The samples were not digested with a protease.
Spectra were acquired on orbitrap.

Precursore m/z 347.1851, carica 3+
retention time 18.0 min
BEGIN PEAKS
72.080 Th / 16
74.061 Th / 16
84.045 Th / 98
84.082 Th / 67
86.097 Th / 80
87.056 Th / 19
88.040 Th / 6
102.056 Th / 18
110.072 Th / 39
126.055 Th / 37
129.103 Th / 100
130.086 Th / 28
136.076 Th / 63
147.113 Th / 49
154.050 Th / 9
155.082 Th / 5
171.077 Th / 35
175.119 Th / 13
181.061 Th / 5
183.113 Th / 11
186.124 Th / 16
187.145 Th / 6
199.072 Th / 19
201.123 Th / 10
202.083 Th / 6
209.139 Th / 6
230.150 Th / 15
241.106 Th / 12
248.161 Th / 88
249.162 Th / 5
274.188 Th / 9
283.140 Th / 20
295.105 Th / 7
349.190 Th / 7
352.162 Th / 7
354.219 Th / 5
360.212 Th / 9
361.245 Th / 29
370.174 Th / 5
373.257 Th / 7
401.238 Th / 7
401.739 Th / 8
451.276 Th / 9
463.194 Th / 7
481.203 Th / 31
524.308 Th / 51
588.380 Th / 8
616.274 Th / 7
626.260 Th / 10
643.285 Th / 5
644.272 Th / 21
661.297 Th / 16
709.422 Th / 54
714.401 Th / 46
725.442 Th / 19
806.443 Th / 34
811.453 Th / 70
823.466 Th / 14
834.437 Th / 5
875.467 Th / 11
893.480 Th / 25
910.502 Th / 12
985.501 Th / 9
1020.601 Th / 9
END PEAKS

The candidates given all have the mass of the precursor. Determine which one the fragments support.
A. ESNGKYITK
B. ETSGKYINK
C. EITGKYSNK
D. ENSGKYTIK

Candidate A: ESNGKYITK. Matching the b and y ions to the spectrum gives 8 for A, 3 for B, 3 for C and 6 for D.

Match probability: 0.99
Marked peaks: y1 147.113; y1²⁺ 74.061; y2 248.161; y3 361.245; y4 524.308; y6 709.422; y7 823.466; y8 910.502; y1-H2O 129.103; y1-NH3 130.086; y2-H2O 230.150; y7-NH3 806.443; y8-NH3 893.480; b2-H2O 199.072; b6-H2O 661.297; a1 102.056; internal-GK 186.124; internal-SN 202.083; internal-GKY 349.190; imm E-H2O 84.045; imm K-NH3 84.082; imm L/I 86.097; imm N 87.056; imm Y 136.076